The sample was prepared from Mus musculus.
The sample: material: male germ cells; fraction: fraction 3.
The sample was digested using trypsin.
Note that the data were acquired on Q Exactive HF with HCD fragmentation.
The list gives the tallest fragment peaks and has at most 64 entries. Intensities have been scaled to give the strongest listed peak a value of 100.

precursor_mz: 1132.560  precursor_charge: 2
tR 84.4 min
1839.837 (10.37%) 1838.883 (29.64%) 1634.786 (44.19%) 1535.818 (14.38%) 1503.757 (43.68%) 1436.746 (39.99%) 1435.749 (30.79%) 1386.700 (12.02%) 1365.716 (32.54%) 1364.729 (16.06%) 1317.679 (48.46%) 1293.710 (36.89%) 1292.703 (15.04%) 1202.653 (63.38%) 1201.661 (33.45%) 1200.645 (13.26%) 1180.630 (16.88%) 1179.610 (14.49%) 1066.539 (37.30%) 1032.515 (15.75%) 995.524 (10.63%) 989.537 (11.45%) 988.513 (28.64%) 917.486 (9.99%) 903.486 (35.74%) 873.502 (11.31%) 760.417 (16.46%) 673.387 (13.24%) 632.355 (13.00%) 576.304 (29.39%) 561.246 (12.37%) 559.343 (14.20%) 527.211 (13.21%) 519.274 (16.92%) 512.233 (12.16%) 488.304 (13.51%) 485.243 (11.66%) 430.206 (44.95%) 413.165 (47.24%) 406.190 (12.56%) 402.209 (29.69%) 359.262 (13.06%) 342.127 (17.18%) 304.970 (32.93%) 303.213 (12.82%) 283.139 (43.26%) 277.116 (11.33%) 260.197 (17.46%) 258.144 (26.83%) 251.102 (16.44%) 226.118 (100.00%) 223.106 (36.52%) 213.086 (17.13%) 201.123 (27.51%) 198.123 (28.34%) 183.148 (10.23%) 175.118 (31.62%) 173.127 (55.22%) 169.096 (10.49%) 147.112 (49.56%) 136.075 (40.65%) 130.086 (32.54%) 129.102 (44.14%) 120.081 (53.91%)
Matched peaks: 120.081 -> imm. F, 129.102 -> y1-H2O, 130.086 -> y1-NH3, 147.112 -> y1, 173.127 -> a2, 201.123 -> b2, 260.197 -> y2, 283.139 -> int(PQG), 359.262 -> y3, 430.206 -> int(PQGF), 488.304 -> y4, 559.343 -> y5, 561.246 -> int(PQGFM), 673.387 -> y6, 760.417 -> y7, 873.502 -> y8, 988.513 -> y9, 1032.515 -> y18 2+, 1202.653 -> y11, 1317.679 -> y12, 1503.757 -> y13, 1634.786 -> y14, 1838.883 -> y16
Suggested sequence: SLPQGFMWDTLDLSNAEVLK
Conf.: almost certain, 99%
Alternative assignments: none found
Bonds covered: 15 of 19
Protein match: Glycylpeptide N-tetradecanoyltransferase 2 (Nmt2, O70311)
Residues: 184-203
Observed mass: 2263.105 Da
Peptide ends: one end was not made by the enzyme